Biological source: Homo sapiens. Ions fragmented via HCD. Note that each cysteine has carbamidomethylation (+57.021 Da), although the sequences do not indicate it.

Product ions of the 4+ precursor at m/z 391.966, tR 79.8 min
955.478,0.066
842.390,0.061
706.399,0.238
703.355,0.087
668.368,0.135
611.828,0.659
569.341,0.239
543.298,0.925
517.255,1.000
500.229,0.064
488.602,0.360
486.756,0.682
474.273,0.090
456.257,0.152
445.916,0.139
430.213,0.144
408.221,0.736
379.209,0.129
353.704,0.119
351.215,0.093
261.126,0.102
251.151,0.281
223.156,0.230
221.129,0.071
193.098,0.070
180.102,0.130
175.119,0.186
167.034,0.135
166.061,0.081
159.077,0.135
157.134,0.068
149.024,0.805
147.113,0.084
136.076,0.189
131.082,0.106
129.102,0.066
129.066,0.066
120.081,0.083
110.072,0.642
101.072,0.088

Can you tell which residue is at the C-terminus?
R = arginine.

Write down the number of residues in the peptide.
It has 14 residues.

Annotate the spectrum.
175.119 (y1), 517.255 (y4), 430.213 (y7++), 486.756 (y8++), 543.298 (y9++), 611.828 (y10++), 408.221 (y10+++), 668.368 (y11++), 445.916 (y11+++), 488.602 (y13+++), 159.077 (b2), 500.229 (y4-NH3), 842.390 (y7-NH3), 955.478 (y8-NH3), 131.082 (a2), 101.072 (internal-GA-CO), 129.066 (internal-GA), 223.156 (internal-LH-CO), 251.151 (internal-LH), 379.209 (internal-GALH), 456.257 (internal-LARD), 110.072 (imm H)

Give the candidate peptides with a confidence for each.
- TGALHILARDPMNR 0.99

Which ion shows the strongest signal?
The ion y4 gives the peak at m/z 517.255; it corresponds to the last 4 residues (PMNR), charge 1+.

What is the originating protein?
Junction plakoglobin (JUP, P14923), residues 564 to 577.

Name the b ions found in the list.
b2.